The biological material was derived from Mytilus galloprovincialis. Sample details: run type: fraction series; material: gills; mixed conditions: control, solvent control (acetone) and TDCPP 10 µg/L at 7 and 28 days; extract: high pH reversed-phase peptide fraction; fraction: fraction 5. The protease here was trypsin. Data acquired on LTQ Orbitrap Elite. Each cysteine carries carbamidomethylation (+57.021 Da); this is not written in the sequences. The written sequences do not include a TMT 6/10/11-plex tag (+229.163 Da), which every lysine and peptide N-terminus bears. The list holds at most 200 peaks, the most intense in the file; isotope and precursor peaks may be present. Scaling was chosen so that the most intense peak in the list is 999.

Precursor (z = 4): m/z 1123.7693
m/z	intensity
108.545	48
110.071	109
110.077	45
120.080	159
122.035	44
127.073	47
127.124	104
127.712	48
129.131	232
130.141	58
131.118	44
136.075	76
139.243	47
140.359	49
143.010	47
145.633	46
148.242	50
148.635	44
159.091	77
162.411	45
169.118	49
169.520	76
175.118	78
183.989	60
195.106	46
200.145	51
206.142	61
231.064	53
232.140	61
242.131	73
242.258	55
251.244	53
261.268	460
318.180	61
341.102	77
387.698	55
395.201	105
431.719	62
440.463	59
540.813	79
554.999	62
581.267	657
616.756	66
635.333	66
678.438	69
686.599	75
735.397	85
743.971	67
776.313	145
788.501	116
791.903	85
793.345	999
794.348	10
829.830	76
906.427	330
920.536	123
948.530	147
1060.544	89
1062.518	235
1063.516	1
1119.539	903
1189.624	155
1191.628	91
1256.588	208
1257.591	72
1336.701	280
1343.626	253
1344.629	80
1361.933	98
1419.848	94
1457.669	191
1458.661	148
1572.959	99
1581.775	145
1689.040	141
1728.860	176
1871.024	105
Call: KGGSCPSGFSTGFIYWDDEDNANANSHGGVLPDGEYGR 90%
PTMs: only the fixed ones | Molecular formula: C189[13C]8H285N51[15N]2O66S | Theoretical neutral mass: 4491.0504 Da | Share of listed intensity explained: 65% | Cleavages seen: 16 of 37 | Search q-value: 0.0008 | Source protein: Apextrin C-terminal domain-containing protein (AM593_08842, A0A3L5TSM3) | Measured neutral mass: 4491.048 Da | Residues the ladder does not order: K1-S4, P6-G8, S10-F13, I14-A24, G29-V30, P32-D33, G34-E35
Interpreted peaks: 175.118 is y1, 232.140 is y2, 395.201 is y3, 581.267 is y5, 793.345 is y7, 906.427 is y8, 1062.518 is y10, 1119.539 is y11, 1256.588 is y12, 1343.626 is y13, 1457.669 is y14, 788.501 is b4, 948.530 is b5, 1189.624 is b8, 1336.701 is b9, 1728.860 is b13, 776.313 is y7-17, 920.536 is a5, 318.180 is GFI internal, 110.071 is imm. H, 120.080 is imm. F, 136.075 is imm. Y, 159.091 is imm. W, 127.124 is reporter ion, 129.131 is reporter ion, 130.141 is reporter ion, 794.348 is y7+i, 1063.516 is y10+i, 1257.591 is y12+i, 1344.629 is y13+i, 1458.661 is y14+i